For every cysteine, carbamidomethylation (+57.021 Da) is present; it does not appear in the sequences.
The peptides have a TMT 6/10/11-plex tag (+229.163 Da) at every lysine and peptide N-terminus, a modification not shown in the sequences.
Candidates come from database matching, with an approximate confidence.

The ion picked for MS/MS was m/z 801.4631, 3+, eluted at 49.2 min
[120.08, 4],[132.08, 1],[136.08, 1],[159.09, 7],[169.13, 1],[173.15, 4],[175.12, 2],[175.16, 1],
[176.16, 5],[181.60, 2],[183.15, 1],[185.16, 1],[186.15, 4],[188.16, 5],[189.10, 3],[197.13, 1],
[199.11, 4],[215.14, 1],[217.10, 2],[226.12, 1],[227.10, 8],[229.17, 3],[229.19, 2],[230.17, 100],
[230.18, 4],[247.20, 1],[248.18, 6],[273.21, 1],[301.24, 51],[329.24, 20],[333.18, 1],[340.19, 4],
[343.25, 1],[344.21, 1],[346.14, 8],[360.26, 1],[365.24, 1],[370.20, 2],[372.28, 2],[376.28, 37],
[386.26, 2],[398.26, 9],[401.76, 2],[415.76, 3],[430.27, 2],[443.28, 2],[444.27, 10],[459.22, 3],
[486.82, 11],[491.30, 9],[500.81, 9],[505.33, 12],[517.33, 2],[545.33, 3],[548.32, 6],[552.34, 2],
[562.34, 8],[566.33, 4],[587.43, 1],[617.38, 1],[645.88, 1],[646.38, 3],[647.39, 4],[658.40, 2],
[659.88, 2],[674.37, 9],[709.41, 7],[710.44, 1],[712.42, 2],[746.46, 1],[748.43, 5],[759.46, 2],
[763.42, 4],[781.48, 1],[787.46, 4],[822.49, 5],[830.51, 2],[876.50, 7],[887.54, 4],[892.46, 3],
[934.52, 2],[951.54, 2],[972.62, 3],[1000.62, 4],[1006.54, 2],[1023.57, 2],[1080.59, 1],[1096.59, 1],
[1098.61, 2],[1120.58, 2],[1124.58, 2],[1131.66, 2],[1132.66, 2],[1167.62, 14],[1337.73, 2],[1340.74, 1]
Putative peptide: KNEGLMWPELVVGDK
Reliability: 99%
Mods: only the fixed ones
Error: +1.1 ppm
Backbone bonds with an ion: 11 of 14
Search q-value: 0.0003
From protein: NudC domain-containing protein 1 (Nudcd1, A0A9K3Y8F7)
Measured neutral mass: 2401.367 Da
Stretches of unproven order: N2-E3, W7-E9
Peaks accounted for:
159.09,imm W
230.17,tag ion
340.19,int PEL
376.28,y1
415.76,b3++
430.27,y6++
444.27,b4++
491.30,y2
500.81,b5++
548.32,y3
566.33,b6++
587.43,b1
647.39,y4
746.46,y5
763.42,b9-H2O++
830.51,b3
887.54,b4
972.62,a5
1000.62,b5
1131.66,b6
1132.66,b6 13C

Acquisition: The sample is from Rattus norvegicus. Sample details: material: whole brain. The peptides result from digestion with trypsin. The spectra come from Orbitrap Fusion, and fragmentation was by HCD.